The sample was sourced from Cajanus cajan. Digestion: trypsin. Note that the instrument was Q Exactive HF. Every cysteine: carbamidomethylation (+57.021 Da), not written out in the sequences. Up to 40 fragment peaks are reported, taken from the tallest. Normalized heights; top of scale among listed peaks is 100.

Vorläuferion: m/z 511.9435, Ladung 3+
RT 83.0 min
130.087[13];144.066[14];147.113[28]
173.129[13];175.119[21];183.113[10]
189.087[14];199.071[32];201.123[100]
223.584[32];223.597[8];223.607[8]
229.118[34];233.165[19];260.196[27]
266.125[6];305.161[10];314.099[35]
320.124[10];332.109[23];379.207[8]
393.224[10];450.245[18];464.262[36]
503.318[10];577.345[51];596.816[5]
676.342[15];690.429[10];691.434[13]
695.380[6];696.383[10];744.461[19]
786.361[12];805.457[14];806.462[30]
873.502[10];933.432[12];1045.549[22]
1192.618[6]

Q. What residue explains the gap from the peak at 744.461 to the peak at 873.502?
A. The difference is 129.041, which corresponds to glutamate (E), residue mass 129.043.

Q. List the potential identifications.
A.
* DLIFGDEGALKDLK, near certain

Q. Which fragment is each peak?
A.
m/z 130.087: y1-NH3
m/z 147.113: y1
m/z 201.123: a2
m/z 229.118: b2
m/z 260.196: y2
m/z 320.124: int(FGD)
m/z 503.318: y4
m/z 596.816: y11++
m/z 744.461: y7
m/z 873.502: y8
m/z 1045.549: y10
m/z 1192.618: y11
Probably mixed in: DTDILAAFR (2+, m/z 511.27): y1 175.119, b3 332.109, y3 393.224, y4 464.262, y5 577.345, y6 690.429, y7 805.457